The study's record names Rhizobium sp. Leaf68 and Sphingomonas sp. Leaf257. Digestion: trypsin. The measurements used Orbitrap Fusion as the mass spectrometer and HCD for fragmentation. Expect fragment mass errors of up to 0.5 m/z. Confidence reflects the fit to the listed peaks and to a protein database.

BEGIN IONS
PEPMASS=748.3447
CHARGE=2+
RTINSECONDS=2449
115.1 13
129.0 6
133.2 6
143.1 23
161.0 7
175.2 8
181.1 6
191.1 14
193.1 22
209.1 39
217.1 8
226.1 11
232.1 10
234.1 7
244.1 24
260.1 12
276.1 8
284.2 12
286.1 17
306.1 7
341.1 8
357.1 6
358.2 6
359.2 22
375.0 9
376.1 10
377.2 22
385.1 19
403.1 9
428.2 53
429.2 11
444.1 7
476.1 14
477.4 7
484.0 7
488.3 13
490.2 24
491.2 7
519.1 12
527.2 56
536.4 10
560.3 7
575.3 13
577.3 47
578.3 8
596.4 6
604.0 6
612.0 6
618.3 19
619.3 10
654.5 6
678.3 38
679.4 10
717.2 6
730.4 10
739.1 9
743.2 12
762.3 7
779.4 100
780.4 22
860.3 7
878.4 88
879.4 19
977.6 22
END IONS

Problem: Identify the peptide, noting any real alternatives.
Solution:
#1 [+43.0058]-VTDC[+57.0215]VVTTSSNNR 0.90

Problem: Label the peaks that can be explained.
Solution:
* 779.4 = y7
* 878.4 = y8
* 577.3 = y5
* 678.3 = y6
* 490.2 = y4
* 244.1 = b2
* 143.1 = b1
* 780.4 = y7 M+1
* 977.6 = y9
* 359.2 = b3
* 618.3 = b5
* 385.1 = y3-H2O
* 879.4 = y8 M+1
* 115.1 = a1
* 519.1 = b4
* 226.1 = b2-H2O
* 619.3 = b5 M+1
* 679.4 = y6 M+1
* 403.1 = y3
* 578.3 = y5 M+1
* 175.2 = y1
* 341.1 = b3-H2O
* 860.3 = y8-H2O
* 762.3 = y7-NH3
* 717.2 = b6

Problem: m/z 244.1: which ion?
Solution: That's b2 at m/z 244.1, in other words the first 2 residues (VT), charge 1+.

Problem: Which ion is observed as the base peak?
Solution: The annotation at m/z 779.4 is y7, which stands for the last 7 residues (TTSSNNR), charge 1+.